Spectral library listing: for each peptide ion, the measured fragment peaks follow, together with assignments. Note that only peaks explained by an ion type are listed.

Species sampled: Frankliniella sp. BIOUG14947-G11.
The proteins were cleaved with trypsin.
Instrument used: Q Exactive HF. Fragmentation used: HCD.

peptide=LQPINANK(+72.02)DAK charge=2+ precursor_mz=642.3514
1042.550/100 [y9]
521.780/54 [y9++]
832.414/42 [y7]
242.149/32 [b2]
183.149/18 [internal PI-CO]
225.123/17 [b2-NH3]
211.143/9 [internal PI]
218.150/9 [y2]
718.373/7 [y6]
945.500/7 [y8]
647.335/6 [y5]
533.291/4 [y4]
576.803/4 [y10-H2O++]
1024.533/3 [y9-H2O]
333.175/3 [y3]
Estimated probability: 90%

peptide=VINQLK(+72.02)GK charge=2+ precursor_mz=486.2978
185.165/100 [a2]
759.435/92 [y6]
213.160/28 [b2]
404.249/24 [y3]
517.334/19 [y4]
872.518/13 [y7]
742.409/11 [y6-NH3]
356.192/10 [internal INQ]
243.108/9 [internal NQ]
204.134/8 [y2]
556.307/7 [internal NQLK(+72.02)]
645.398/7 [y5]
129.102/7 [y1-H2O]
147.113/5 [y1]
455.261/4 [b4]
Estimated probability: 90%

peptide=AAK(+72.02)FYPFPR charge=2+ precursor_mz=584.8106
826.423/100 [y6]
516.292/75 [y4]
679.355/65 [y5]
343.197/63 [b3]
1026.540/20 [y7]
120.081/16 [Imm-F]
348.193/13 [internal K(+72.02)F]
136.076/12 [Imm-Y]
175.119/10 [y1]
143.082/10 [b2]
320.196/9 [internal K(+72.02)F-CO]
115.087/9 [a2]
272.173/8 [y2]
272.158/8 [internal AK(+72.02)]
511.252/7 [internal K(+72.02)FY]
490.264/7 [b4]
419.237/7 [y3]
513.774/5 [y7++]
Estimated probability: 90%

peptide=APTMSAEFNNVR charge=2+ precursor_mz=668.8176
936.452/100 [y8]
849.421/45 [y7]
1067.490/42 [y9]
1168.540/39 [y10]
633.297/36 [y11++]
270.145/35 [b3]
778.381/28 [y6]
141.102/25 [a2]
649.341/22 [y5]
169.097/20 [b2]
175.119/15 [y1]
199.108/14 [internal PT]
575.769/13 [y10-H2O++]
502.273/10 [y4]
660.311/9 [precursor-NH3++]
Estimated probability: 99%